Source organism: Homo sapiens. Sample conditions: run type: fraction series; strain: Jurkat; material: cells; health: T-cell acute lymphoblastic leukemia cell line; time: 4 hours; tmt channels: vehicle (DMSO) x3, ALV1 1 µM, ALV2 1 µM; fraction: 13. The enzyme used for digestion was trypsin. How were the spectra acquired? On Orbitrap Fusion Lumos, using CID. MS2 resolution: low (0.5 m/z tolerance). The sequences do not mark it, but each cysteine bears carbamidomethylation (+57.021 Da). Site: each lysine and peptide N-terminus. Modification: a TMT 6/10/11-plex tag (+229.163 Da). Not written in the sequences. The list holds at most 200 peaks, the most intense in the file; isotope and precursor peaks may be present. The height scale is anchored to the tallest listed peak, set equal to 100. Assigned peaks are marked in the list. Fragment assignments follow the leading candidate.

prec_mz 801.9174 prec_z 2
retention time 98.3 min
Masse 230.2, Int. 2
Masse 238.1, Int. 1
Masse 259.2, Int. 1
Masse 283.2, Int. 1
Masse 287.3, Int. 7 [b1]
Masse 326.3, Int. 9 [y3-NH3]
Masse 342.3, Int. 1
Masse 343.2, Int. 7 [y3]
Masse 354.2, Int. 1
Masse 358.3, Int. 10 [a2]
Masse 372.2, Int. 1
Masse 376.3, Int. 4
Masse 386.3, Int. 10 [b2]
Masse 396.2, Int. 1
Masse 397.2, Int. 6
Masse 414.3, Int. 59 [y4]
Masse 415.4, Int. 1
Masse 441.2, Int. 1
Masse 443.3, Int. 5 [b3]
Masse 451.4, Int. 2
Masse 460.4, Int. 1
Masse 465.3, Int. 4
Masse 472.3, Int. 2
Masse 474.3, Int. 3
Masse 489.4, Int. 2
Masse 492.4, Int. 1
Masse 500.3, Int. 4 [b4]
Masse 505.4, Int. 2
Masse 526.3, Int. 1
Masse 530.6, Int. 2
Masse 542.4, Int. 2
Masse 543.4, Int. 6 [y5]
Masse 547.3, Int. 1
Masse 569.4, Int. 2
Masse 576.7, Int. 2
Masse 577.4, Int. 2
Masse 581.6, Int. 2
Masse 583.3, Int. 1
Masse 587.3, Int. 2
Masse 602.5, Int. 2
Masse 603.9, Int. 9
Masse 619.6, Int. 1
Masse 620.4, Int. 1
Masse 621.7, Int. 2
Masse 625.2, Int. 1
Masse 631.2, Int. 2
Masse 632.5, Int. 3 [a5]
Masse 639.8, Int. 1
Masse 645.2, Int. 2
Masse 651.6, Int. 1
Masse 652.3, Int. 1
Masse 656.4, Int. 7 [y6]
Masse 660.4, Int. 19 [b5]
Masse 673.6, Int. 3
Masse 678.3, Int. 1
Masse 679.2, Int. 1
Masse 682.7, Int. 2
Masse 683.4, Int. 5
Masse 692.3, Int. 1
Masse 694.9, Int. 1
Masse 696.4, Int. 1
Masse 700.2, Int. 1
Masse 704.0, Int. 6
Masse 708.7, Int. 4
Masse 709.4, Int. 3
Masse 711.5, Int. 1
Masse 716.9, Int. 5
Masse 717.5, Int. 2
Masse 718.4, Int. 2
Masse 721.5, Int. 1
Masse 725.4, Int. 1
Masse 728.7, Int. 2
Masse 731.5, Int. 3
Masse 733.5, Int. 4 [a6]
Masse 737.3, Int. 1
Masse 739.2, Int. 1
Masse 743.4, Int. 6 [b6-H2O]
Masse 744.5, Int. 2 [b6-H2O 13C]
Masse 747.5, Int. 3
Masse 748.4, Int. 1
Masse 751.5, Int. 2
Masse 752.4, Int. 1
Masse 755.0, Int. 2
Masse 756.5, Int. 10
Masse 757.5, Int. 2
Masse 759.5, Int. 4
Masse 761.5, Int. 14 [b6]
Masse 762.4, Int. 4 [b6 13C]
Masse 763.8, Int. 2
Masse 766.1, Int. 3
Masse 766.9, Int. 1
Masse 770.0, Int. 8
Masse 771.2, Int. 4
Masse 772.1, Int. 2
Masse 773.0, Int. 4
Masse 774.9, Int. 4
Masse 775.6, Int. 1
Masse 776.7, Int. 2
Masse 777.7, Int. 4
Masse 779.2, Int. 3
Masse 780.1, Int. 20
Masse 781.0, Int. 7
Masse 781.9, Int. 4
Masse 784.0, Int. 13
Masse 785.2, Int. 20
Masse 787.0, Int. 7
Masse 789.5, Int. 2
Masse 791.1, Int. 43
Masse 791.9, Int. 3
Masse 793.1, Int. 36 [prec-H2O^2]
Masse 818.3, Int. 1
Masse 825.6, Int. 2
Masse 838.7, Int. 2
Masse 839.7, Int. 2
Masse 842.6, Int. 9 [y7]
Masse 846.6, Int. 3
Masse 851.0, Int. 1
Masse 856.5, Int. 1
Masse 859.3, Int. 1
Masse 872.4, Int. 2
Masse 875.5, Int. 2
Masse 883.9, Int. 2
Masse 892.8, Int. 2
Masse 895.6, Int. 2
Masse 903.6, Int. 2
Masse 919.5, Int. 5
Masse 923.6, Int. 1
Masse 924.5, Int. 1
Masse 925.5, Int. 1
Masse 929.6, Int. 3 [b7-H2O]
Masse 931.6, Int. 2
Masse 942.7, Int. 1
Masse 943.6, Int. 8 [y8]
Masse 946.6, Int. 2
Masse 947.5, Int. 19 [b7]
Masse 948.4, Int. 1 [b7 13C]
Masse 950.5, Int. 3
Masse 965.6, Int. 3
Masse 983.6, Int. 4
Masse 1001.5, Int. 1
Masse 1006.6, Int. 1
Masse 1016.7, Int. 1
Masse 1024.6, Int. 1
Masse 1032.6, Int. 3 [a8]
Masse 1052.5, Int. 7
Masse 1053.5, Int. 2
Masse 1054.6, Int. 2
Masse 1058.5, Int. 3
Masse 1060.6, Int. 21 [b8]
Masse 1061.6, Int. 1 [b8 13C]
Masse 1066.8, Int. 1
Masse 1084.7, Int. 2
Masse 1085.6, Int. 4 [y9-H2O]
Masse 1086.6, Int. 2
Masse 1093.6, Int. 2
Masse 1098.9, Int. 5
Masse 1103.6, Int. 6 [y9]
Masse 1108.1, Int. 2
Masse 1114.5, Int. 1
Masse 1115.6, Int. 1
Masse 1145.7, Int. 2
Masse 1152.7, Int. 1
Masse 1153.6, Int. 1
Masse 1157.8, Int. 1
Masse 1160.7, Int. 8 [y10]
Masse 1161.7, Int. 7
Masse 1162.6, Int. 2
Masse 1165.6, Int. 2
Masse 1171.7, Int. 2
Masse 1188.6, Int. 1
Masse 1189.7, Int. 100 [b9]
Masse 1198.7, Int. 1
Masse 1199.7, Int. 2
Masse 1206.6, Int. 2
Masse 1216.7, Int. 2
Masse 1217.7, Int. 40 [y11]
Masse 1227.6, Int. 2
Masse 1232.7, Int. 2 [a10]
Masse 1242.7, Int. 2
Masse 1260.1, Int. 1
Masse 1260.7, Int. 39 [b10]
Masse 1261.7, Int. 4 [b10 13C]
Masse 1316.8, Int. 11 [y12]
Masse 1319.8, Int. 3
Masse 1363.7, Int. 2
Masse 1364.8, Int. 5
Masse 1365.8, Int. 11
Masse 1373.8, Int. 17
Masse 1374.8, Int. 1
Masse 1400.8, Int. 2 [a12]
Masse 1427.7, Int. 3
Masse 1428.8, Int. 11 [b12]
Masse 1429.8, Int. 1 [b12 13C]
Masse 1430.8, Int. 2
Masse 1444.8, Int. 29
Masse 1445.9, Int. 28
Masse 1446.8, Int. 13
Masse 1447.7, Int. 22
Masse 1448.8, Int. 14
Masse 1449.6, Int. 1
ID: GVGGCTWLEAPAR, 99%
Chemical formula: C67[13C]4H112N19[15N]O20S
Monoisotopic mass: 1601.8187 Da
Precursor error: +1.0 ppm
Explained intensity: 47%
Bonds covered: 11 of 12
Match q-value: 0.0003
Residues the ladder does not order: P11-A12